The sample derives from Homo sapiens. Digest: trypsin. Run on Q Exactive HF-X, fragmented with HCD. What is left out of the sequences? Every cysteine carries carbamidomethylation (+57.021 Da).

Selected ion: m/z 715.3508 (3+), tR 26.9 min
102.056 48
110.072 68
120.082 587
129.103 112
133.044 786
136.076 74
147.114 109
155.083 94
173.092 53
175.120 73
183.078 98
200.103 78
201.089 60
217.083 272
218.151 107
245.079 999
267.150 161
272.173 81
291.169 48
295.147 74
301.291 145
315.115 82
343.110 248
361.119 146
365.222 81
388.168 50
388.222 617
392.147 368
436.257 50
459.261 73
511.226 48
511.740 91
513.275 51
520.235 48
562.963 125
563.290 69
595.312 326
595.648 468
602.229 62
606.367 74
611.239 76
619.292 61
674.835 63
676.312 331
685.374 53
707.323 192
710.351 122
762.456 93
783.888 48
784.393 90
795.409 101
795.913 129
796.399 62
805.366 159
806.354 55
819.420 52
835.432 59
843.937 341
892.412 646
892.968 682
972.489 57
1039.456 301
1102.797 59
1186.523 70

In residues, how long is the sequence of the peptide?
The peptide has 21 residues.

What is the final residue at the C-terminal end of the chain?
K = lysine.

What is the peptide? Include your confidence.
  EACPPGYSGPTHQGVGLAFAK (0.99)

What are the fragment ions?
147.114	y1
218.151	y2
365.222	y3
436.257	y4
606.367	y6
762.456	y8
685.374	y14++
795.409	y16++
843.937	y17++
595.312	y18+++
972.489	y19++
201.089	b2
361.119	b3
129.103	y1-H2O
835.432	y17-NH3++
183.078	b2-H2O
343.110	b3-H2O
102.056	a1
173.092	a2
110.072	imm(H)
120.082	imm(F)
133.044	imm(C(cam))
136.076	imm(Y)
595.648	y18+++ 13C
795.913	y16++ 13C